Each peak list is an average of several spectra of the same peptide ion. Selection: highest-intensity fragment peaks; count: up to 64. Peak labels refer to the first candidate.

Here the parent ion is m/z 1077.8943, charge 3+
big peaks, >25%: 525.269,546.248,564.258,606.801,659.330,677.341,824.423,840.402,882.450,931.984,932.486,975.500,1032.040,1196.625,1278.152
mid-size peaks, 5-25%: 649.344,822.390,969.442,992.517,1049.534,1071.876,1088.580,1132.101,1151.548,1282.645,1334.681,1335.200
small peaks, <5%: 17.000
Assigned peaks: y7 824.423 | y9 +PA 992.517 | y10 +G 1049.534 | y10^2 525.269 | y11^2 +Y 606.801 | y16^2 882.450 | y17^2 +V 931.984 | y18^2 +S 975.500 | y19^2 +L 1032.040 | y20^2 +L 1088.580 | y21^2 +S 1132.101 | y22^2 +E 1196.625 | y23^2 +Y 1278.152 | y24^2 +L 1334.681 | b5 564.258 | b6 +L 677.341 | b7 +Y 840.402 | b8 +E 969.442 | b11 +SLL 1282.645 | b5-H2O 546.248 | b6-H2O 659.330 | b7-H2O 822.390 | b10-H2O 1151.548 | a6 649.344 | precursor-H2O^3 1071.876 | y17^2 isotope 932.486 | y24^2 isotope 1335.200
Potential peptides:
  ELGTYLYESLLSVPNVQIYGPAPSQTVHR, probability 90%
Mods: none
Matched intensity: 100%
Backbone bonds with an ion: 13 of 28
Residues the ladder does not order: E1-Y5, P14-I18, P21-A22, P23-R29

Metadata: Origin (species): Zea mays. Method used for fragmentation: CID.